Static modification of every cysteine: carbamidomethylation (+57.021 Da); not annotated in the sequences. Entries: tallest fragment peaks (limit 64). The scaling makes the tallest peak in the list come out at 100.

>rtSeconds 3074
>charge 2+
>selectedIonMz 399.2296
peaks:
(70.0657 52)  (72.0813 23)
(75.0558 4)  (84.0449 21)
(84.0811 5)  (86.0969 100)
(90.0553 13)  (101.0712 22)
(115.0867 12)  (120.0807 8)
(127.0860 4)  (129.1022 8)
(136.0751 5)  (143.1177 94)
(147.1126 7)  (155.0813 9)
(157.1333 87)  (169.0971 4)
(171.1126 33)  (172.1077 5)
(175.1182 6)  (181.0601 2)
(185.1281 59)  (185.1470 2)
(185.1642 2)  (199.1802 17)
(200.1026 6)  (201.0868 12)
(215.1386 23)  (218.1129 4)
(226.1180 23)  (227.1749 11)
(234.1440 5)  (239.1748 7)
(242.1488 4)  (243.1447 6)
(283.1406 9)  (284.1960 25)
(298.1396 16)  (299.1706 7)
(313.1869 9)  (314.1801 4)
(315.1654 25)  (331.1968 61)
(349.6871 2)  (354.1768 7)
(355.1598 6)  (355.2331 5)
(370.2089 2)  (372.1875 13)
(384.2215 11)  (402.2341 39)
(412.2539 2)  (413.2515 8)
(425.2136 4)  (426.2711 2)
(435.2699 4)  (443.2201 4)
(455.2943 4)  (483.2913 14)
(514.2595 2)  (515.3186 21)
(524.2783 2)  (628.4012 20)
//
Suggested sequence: ALVAAGPQA
Estimated probability: 99%
Mods: none | Formula: C35H60N10O11 | Precursor error: +0.4 ppm | Precursor neutral mass: 796.445 Da | Order taken from the database: A1-L2
Ion assignments:
* 70.0657 = imm(P)
* 72.0813 = imm(V)
* 84.0449 = imm(Q-NH3)
* 86.0969 = imm(L/I)
* 90.0553 = y1
* 101.0712 = imm(Q)
* 127.0860 = int. GP-CO
* 143.1177 = int. VA-CO
* 155.0813 = int. GP
* 157.1333 = a2
* 171.1126 = int. VA
* 185.1281 = b2
* 200.1026 = y2-H2O
* 201.0868 = y2-NH3
* 218.1129 = y2
* 226.1180 = int. PQ
* 242.1488 = int. VAA
* 283.1406 = int. GPQ
* 284.1960 = b3
* 298.1396 = y3-NH3
* 299.1706 = int. VAAG
* 315.1654 = y3
* 354.1768 = y4-H2O
* 355.1598 = y4-NH3
* 355.2331 = b4
* 372.1875 = y4
* 426.2711 = b5
* 443.2201 = y5
* 455.2943 = a6
* 483.2913 = b6
* 514.2595 = y6

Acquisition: The proteins had been digested by trypsin.